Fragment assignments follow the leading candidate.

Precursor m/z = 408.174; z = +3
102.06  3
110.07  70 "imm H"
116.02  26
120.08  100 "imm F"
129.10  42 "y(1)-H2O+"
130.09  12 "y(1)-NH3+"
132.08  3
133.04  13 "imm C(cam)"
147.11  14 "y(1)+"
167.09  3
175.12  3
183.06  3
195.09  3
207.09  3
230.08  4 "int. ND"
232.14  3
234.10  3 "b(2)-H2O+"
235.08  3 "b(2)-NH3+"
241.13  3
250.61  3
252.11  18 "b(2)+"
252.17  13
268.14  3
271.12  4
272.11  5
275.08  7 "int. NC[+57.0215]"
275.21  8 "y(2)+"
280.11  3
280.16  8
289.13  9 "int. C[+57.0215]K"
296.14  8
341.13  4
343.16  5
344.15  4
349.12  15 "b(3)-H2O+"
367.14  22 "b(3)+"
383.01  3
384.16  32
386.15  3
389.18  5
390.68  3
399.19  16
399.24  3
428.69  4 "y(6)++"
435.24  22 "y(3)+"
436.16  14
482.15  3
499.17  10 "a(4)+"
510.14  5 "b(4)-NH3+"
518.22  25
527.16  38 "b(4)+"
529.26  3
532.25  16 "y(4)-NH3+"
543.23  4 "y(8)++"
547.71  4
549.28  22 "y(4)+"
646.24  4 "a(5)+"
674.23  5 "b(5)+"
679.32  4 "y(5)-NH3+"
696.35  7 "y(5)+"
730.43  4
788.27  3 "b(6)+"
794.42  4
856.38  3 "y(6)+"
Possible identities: {"HNDC[+57.0215]FNC[+57.0215]KK": "99%"}
Molecular formula: C49H75N17O16S2
Calculated monoisotopic mass: 1221.5019 Da
Cleavages seen: 8 of 8
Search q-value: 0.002
Protein match: Four and a half LIM domains protein 2 (FHL2, Q14192)
Position in protein: 245-253
Species: Homo sapiens

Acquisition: Organism of origin: Homo sapiens. Experimental condition: material: right atrium biopsy; clinical group: mitral valve regurgitation; fraction: 11. Proteins were digested with trypsin. Instrument and fragmentation method: Q Exactive, HCD.